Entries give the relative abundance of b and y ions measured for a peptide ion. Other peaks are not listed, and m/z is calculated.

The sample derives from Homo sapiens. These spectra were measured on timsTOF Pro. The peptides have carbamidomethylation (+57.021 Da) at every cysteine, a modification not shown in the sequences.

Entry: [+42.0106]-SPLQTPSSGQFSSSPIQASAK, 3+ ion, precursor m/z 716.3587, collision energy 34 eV
```
840.410 1.000 b8
960.987 0.780 y19++
801.446 0.734 y8
897.431 0.474 b9
840.415 0.266 y17++
714.414 0.110 y7
```

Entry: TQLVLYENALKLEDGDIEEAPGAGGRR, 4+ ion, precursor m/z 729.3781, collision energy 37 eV
```
343.198 1.000 b3
230.114 0.554 b2
642.818 0.554 y13++
700.332 0.525 y14++
556.794 0.438 y11++
442.266 0.417 b4
977.503 0.375 y19++
1034.525 0.375 y20++
1099.046 0.367 y21++
371.209 0.342 y8++
500.252 0.333 y10++
1237.120 0.321 y23++
1112.581 0.317 y11
941.984 0.308 y18++
1180.578 0.250 y22++
764.853 0.229 y15++
741.411 0.213 y8
1284.629 0.196 y13
821.395 0.167 y16++
885.442 0.079 y17++
1286.654 0.038 y24++
```

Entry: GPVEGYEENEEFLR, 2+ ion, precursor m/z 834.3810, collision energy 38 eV
```
564.314 1.000 y4
603.277 0.855 b6
1065.485 0.621 y8
383.193 0.548 b4
1285.570 0.492 y10
936.442 0.476 y7
1104.448 0.444 b10
807.400 0.371 y6
1414.612 0.363 y11
1228.548 0.298 y9
732.320 0.210 b7
```

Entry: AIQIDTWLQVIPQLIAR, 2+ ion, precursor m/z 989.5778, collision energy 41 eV
```
697.436 1.000 y6
313.187 0.844 b3
642.346 0.536 b6
359.240 0.464 y3
1168.636 0.370 b10
909.588 0.360 y8
246.156 0.355 y2
828.425 0.341 b7
1037.647 0.303 y9
1150.731 0.299 y10
1069.568 0.242 b9
1281.720 0.213 b11
941.509 0.109 b8
810.520 0.043 y7
```

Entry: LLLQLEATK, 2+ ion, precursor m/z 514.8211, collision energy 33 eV
```
802.467 1.000 y7
248.160 0.963 y2
689.383 0.918 y6
561.324 0.785 y5
448.240 0.696 y4
915.551 0.407 y8
```

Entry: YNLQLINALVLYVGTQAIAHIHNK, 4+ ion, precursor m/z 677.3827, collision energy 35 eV
```
595.325 1.000 y11++
278.114 0.766 b2
648.358 0.759 y5
261.156 0.683 y2
519.256 0.683 b4
644.860 0.676 y12++
719.395 0.600 y6
832.479 0.593 y7
859.467 0.572 b7
391.198 0.552 b3
726.391 0.545 y13++
1043.588 0.393 b9
1288.712 0.331 y12
632.340 0.317 b5
832.468 0.255 y15++
903.516 0.152 y8
1031.574 0.090 y9
```

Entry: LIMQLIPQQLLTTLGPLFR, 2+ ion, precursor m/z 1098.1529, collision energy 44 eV
```
1483.863 1.000 y13
599.359 0.879 b5
712.443 0.824 b6
532.324 0.796 y4
904.525 0.667 y8
486.274 0.629 b4
227.175 0.463 b2
589.346 0.352 y5
803.477 0.287 y7
```

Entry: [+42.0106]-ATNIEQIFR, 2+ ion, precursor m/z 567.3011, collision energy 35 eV
```
692.373 1.000 y5
329.146 0.881 b3
563.330 0.881 y4
919.500 0.881 y7
435.271 0.762 y3
322.187 0.595 y2
805.457 0.587 y6
699.331 0.563 b6
1020.547 0.452 y8
571.272 0.381 b5
```